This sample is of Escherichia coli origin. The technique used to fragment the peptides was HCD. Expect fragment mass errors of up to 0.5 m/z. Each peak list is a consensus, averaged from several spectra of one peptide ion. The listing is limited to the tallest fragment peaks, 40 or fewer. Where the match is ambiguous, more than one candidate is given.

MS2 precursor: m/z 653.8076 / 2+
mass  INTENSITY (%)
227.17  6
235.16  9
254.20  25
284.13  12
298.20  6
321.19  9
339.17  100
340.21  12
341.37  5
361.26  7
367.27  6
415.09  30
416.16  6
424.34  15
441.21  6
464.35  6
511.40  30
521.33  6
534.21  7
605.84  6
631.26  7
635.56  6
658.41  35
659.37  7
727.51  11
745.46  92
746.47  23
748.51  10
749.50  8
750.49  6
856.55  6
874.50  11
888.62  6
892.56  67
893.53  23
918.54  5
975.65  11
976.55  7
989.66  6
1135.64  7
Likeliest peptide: Q(pyro)N(deam)GMFSFSGL(+6)TK - 0.99
PTMs: cyclisation to pyroglutamate on Q1, deamidation on N2 and a heavy SILAC label on L10; Matched intensity: 60%; Bonds covered: 8 of 11; Source protein: Aspartate aminotransferase (aspC, P00509); Protein's organism: Escherichia coli
Peak identities: b2 227.17, b3 284.13, y6-H2O^2+ or y6-NH3^2+ 321.19, y3 367.27, b4 415.09, b4 iso1 416.16, y4 424.34, y5 511.40, a5 534.21, b6-H2O 631.26, y6 658.41, y6 iso1 659.37, y7-H2O 727.51, y7 745.46, y7 iso1 746.47, y8-H2O 874.50, y8 892.56, y8 iso1 893.53